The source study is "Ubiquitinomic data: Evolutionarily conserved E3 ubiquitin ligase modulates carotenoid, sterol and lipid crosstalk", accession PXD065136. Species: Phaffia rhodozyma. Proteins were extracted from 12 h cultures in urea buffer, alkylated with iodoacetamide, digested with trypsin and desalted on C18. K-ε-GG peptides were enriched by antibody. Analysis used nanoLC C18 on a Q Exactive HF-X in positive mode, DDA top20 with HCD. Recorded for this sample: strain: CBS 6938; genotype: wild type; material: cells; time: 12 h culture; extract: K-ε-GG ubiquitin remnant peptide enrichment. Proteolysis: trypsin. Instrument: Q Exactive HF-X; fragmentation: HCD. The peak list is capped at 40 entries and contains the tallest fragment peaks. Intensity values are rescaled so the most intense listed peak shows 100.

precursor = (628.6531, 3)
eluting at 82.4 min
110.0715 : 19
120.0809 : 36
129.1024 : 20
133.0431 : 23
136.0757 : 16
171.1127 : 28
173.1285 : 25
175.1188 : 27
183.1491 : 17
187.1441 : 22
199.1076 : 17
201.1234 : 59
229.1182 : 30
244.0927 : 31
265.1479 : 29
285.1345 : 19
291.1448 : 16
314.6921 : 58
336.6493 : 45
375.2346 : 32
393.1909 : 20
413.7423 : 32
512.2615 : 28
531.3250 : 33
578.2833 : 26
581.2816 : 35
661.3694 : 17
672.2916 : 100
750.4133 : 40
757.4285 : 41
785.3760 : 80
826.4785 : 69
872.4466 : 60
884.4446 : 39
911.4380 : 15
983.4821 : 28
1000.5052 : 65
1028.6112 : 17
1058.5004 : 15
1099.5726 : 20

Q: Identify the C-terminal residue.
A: The residue is arginine (R).

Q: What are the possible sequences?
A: HFLNC[+57.0215]LVQDEPGVLSR
Reliability: 0.99

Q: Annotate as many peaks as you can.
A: 175.1188: y1+ | 375.2346: y3+ | 531.3250: y5+ | 314.6921: y6++ | 872.4466: y8+ | 1000.5052: y9+ | 1099.5726: y10+ | 285.1345: b2+ | 512.2615: b4+ | 672.2916: b5+ | 336.6493: b5++ | 785.3760: b6+ | 393.1909: b6++ | 884.4446: b7+ | 983.4821: y9-NH3+ | 173.1285: int(LS-CO) | 201.1234: int(LS) | 244.0927: int(QD) | 110.0715: imm. H | 120.0809: imm. F | 133.0431: imm. C(cam)

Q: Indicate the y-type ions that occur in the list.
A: y1, y3, y5, y6, y8, y9 and y10.

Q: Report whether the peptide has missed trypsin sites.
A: Missed cleavages: none.

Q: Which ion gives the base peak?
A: The peak at m/z 672.2916 is assigned to b5+, which represents the first 5 residues (HFLNC), charge 1+.

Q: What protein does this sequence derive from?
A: Acetolactate synthase (A0A0F7SGD9), residues 116 to 131.